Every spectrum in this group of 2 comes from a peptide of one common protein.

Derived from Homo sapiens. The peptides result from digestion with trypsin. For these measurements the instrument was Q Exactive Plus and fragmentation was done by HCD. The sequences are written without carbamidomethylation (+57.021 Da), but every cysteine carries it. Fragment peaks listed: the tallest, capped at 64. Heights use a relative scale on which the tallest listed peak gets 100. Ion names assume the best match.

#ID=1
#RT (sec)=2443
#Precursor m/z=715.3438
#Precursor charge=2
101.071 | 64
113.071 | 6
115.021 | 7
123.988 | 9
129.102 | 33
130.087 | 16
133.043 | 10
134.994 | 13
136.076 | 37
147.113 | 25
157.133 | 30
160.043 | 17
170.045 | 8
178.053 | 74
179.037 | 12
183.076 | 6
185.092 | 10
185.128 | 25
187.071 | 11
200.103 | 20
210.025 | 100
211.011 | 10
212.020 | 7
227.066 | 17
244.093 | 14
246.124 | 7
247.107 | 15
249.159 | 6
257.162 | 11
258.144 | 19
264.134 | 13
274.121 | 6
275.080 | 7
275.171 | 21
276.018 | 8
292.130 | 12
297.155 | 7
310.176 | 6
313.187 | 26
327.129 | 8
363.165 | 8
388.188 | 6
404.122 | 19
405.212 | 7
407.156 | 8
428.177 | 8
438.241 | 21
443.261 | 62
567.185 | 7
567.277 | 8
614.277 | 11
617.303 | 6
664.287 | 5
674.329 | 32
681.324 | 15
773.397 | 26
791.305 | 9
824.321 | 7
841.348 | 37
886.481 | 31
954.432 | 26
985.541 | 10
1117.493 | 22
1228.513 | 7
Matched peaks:
* 147.113 = y1 +K
* 275.171 = y2 +Q
* 567.277 = y4 +EY
* 681.324 = y5 +N
* 841.348 = y6 +C
* 954.432 = y7 +L
* 1117.493 = y8 +Y
* 185.128 = b2 +LA
* 313.187 = b3 +Q
* 129.102 = y1-H2O
* 130.087 = y1-NH3
* 257.162 = y2-H2O
* 258.144 = y2-NH3
* 664.287 = y5-NH3
* 824.321 = y6-NH3
* 614.277 = y9-H2O++
* 157.133 = a2
* 363.165 = int(AQY)
* 404.122 = int(CNE)
* 405.212 = int(QYL)
* 407.156 = int(NEY)
* 567.185 = int(CNEY)
* 101.071 = imm. Q
* 133.043 = imm. C(cam)
* 136.076 = imm. Y
Likeliest peptide: LAQYLCNEYQK
Assignment confidence: almost certain, 99%

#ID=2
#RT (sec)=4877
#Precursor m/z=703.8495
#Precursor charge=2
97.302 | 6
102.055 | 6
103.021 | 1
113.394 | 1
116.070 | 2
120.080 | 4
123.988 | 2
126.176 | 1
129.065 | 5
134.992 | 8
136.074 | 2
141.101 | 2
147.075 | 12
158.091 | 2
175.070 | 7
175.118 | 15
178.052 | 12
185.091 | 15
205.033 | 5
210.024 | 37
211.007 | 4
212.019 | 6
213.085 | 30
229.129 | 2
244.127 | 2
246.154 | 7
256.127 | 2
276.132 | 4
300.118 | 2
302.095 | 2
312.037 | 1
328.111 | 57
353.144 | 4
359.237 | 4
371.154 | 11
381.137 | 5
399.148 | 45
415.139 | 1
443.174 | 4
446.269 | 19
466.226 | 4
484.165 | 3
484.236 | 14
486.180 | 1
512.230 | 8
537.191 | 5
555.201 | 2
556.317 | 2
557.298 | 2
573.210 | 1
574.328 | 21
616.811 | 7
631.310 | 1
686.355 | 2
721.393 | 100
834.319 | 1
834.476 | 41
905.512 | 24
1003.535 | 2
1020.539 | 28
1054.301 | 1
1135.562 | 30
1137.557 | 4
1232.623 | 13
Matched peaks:
* 175.118 = y1 +R
* 246.154 = y2 +A
* 359.237 = y3 +L
* 446.269 = y4 +S
* 574.328 = y5 +Q
* 721.393 = y6 +F
* 834.476 = y7 +I
* 905.512 = y8 +A
* 1020.539 = y9 +D
* 1135.562 = y10 +D
* 1232.623 = y11 +P
* 616.811 = y11++
* 175.070 = b2 +SS
* 573.210 = b6
* 158.091 = y1-NH3
* 229.129 = y2-NH3
* 556.317 = y5-H2O
* 557.298 = y5-NH3
* 484.165 = b5-H2O
* 555.201 = b6-H2O
* 147.075 = a2
* 244.127 = a3
* 185.091 = int(SP)
* 213.085 = int(PD)
* 276.132 = int(FQ)
* 300.118 = int(SPD)
* 302.095 = int(DDA)
* 328.111 = int(PDD)
* 399.148 = int(PDDA)
* 512.230 = int(PDDAI)
* 120.080 = imm. F
Likeliest peptide: SSPDDAIFQSLAR
Assignment confidence: almost certain, 99%

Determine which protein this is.
Carboxypeptidase E (CPE, P16870).

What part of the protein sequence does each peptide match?
LAQYLCNEYQK (127-137), SSPDDAIFQSLAR (271-283).

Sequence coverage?
24/476 residues (5%).